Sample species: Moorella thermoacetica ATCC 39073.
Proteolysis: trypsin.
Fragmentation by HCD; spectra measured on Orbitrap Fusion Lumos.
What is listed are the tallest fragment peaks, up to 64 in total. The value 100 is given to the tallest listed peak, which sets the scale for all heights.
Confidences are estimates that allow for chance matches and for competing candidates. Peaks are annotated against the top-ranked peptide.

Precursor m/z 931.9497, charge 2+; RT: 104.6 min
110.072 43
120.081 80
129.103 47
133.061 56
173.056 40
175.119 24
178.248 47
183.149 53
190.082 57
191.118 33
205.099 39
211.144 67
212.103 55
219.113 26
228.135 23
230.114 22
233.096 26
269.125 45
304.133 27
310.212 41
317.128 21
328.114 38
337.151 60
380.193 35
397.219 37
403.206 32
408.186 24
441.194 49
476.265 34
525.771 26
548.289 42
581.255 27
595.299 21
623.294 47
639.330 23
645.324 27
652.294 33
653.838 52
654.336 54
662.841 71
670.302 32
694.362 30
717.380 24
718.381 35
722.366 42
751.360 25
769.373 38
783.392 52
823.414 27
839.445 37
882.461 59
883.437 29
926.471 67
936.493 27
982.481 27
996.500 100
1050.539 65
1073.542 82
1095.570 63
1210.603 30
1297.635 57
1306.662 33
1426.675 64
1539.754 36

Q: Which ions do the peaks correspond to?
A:
133.061  y1
190.082  y2
337.151  y3
408.186  y4
211.144  b2
441.194  b4
783.392  b8
882.461  b9
996.500  b10
1095.570  b11
173.056  y2-NH3
1306.662  b13-H2O
183.149  a2
212.103  int GTA-H2O
230.114  int GTA
304.133  int TMA
328.114  int PDD
120.081  F immonium

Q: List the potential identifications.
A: IPDDLGTAVNVQTMAFGN
Confidence: almost certain, 99%

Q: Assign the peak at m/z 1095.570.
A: The peak at m/z 1095.570 is assigned to b11, which represents the first 11 residues (IPDDLGTAVNV), charge 1+.